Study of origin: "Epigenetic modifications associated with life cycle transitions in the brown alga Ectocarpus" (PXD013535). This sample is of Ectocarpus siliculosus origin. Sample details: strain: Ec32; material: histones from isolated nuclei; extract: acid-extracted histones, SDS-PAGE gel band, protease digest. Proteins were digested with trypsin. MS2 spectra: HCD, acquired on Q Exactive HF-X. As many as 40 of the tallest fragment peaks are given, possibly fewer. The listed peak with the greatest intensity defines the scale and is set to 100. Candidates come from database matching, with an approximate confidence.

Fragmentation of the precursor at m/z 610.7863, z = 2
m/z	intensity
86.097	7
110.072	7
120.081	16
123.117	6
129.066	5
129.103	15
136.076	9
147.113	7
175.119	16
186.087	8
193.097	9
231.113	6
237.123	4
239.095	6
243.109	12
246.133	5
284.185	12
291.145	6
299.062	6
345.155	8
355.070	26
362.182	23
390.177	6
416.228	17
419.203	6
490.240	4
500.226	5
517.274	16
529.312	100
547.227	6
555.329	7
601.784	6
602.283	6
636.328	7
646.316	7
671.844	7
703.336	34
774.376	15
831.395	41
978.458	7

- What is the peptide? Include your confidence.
  AGGGFGAGETPSGR
Confidence: 99%

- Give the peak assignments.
  - immonium F, 120.081
- b2, 129.066
- y1, 175.119
- b3, 186.087
- b4, 243.109
- a5, 362.182
- b5, 390.177
- y4, 416.228
- b7-H2O, 500.226
- y5, 517.274
- p-H2O++, 601.784
- p-H2O++ isotope, 602.283
- y6, 646.316
- y7, 703.336
- y8, 774.376
- y9, 831.395
- y10, 978.458